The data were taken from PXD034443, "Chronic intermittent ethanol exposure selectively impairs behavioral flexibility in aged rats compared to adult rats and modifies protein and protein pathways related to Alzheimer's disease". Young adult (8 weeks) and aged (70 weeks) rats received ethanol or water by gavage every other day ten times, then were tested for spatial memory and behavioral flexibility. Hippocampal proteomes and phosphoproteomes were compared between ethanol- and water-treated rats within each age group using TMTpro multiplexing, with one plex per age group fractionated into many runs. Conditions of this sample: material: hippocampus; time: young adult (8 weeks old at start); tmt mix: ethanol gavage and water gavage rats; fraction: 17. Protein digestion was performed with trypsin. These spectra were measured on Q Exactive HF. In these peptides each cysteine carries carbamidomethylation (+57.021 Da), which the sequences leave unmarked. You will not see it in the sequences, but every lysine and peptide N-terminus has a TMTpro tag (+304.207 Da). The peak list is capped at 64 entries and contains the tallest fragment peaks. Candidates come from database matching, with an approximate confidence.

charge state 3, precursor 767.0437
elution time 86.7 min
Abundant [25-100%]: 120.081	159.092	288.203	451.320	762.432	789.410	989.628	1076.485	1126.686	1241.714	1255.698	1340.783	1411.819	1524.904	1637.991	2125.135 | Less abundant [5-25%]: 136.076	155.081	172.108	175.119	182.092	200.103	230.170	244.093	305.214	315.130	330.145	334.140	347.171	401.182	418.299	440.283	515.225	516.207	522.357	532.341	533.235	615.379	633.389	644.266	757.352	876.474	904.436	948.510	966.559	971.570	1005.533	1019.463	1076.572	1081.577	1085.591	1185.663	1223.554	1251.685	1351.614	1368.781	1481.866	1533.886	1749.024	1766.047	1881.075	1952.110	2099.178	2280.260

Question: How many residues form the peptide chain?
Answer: 18 residues.

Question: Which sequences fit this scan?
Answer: INTEWGAFGDDGSLEDIR (99%)

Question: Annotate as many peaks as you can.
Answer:
175.119 → y_1
288.203 → y_2
789.410 → y_7
904.436 → y_8
1019.463 → y_9
1076.485 → y_10
1223.554 → y_11
1351.614 → y_13
418.299 → b_1
532.341 → b_2
633.389 → b_3
762.432 → b_4
948.510 → b_5
1005.533 → b_6
1076.572 → b_7
615.379 → b_3-H2O
120.081 → immonium F
159.092 → immonium W
305.214 → intact tag

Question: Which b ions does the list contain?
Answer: b1, b2, b3, b4, b5, b6 and b7.

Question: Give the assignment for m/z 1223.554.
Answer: m/z 1223.554: y_11, the last 11 residues (FGDDGSLEDIR), charge 1+.

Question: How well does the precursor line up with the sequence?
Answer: The expected m/z is 767.0436, making the error +0.2 ppm.